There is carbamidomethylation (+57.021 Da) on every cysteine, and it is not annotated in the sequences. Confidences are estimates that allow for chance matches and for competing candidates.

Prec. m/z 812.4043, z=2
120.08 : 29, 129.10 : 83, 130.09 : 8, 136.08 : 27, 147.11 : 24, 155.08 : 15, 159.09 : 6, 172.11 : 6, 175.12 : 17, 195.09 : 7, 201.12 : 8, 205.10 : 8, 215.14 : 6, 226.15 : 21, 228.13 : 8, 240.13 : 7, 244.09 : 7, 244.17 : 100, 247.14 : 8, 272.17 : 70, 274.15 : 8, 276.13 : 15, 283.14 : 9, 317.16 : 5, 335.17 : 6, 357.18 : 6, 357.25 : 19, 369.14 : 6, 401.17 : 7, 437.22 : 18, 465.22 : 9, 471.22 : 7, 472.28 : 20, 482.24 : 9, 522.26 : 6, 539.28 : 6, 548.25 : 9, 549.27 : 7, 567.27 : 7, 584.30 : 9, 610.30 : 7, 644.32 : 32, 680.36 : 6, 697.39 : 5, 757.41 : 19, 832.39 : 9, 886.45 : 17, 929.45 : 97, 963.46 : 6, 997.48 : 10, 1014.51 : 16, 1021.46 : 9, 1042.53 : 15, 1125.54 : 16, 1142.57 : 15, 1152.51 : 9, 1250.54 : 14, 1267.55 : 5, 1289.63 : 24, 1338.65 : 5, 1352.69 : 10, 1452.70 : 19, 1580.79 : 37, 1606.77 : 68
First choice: (carb)-KYFQQEIGDDLPK (fairly confident)
Molecular formula: C73H110N18O24 | Precursor mass error: +0.0 ppm | Explained intensity: 51% | Bonds covered: 11 of 12 | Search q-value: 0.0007 | Source protein: phosphoenolpyruvate carboxykinase (GTP) (NEMVEDRAFT_v1g166171, A7S417) | Protein's organism: Nematostella vectensis | Order not shown by the fragments: G8-D9
Fragment matches: 120.08 imm(F), 129.10 y1-H2O, 130.09 y1-NH3, 136.08 imm(Y), 147.11 y1, 172.11 b1, 226.15 y2-H2O, 244.17 y2, 276.13 int. FQ, 317.16 b2-H2O, 335.17 b2, 357.25 y3, 472.28 y4, 482.24 b3, 610.30 b4, 644.32 y6, 757.41 y7, 886.45 y8, 963.46 b7-NH3, 997.48 y9-NH3, 1014.51 y9, 1125.54 y10-NH3, 1142.57 y10, 1250.54 b10-NH3, 1267.55 b10, 1289.63 y11, 1452.70 y12

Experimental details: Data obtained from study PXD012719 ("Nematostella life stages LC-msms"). Sample from Nematostella vectensis. Digestion enzyme: trypsin. These spectra were measured on Q Exactive. Multiply charged fragments may be listed at their singly charged m/z, since the data were charge-deconvoluted.